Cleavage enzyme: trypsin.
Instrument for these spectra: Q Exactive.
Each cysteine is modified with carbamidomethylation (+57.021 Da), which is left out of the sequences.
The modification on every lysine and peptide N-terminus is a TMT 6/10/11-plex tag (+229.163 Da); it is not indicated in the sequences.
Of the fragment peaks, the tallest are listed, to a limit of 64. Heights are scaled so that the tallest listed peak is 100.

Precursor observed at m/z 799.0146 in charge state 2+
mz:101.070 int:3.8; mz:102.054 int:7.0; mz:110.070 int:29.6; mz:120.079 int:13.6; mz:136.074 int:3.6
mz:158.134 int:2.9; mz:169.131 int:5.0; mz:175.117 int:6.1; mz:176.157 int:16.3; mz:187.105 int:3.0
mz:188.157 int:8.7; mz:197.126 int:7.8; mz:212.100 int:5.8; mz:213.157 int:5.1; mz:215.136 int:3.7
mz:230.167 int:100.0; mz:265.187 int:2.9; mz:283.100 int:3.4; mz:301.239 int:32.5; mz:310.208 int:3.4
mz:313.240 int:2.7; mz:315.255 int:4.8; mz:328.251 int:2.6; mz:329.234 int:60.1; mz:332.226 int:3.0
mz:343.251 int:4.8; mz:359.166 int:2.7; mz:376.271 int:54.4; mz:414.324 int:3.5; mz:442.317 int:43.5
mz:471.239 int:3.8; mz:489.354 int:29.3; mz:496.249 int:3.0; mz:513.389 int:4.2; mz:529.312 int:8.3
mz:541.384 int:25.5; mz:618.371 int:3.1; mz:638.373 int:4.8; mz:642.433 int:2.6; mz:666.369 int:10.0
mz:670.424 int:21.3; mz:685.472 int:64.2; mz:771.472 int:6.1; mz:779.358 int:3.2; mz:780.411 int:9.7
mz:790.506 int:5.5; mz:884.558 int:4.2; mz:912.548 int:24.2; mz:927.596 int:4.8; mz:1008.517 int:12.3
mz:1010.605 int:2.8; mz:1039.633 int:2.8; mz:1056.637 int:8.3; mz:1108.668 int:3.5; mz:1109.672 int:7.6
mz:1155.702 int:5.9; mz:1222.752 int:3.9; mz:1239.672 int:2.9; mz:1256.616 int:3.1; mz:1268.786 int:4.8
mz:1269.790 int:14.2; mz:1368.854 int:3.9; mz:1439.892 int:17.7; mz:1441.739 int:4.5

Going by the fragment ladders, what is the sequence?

At charge 2+, a precursor m/z of 799.0146 gives a neutral mass of 1596.015 Da.

y ladder as read from the C-terminus, with water plus a proton (19.018) as the base:
y1 376.271: +357.253 = K(+229.16)
y2 489.354: +113.083 = L/I
y4 685.472: +196.118 = tentatively P + V, order unknown
y6 927.596: +242.124 = tentatively E + L/I, order unknown
y7 1056.637: +129.041 = E
y8 1155.702: +99.065 = V
y9 1268.786: +113.084 = L/I
From: last y ion; to: whole peptide (MH+); difference: 328.24 = V with the terminal +229.16

b series read N-terminus first; origin at a proton (1.007):
b1 329.234: +328.227 = V with the terminal +229.16
b2 442.317: +113.083 = L/I
b3 541.384: +99.067 = V
b4 670.424: +129.040 = E
b6 912.548: +242.124 = tentatively E + L/I, order unknown
b8 1108.668: +196.120 = tentatively P + V, order unknown
The gap from the last b ion to the whole peptide (MH+, less water) is 470.34, which corresponds to tentatively K(+229.16) + L/I, order unknown

The steps fix VLVE<242.124><196.120>LK, where a mass stands for residues that they leave open. L is written for L/I.

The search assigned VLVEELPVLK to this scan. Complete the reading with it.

Gap 242.124 -> EL (242.127)
Gap 196.120 -> PV (196.121)
Calculated mass 1596.027 Da; observed 1596.015 Da.

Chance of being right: 0.99
Peak labels: 376.271 y1, 489.354 y2, 685.472 y4, 927.596 y6, 1056.637 y7, 1155.702 y8, 1268.786 y9, 329.234 b1, 442.317 b2, 541.384 b3, 670.424 b4, 912.548 b6, 1108.668 b8, 301.239 a1, 414.324 a2, 513.389 a3, 642.433 a4, 884.558 a6, 169.131 PV-CO internal, 197.126 PV internal, 213.157 LV internal, 310.208 LPV internal, 471.239 LVEE internal, 102.054 Imm-E, 230.167 whole tag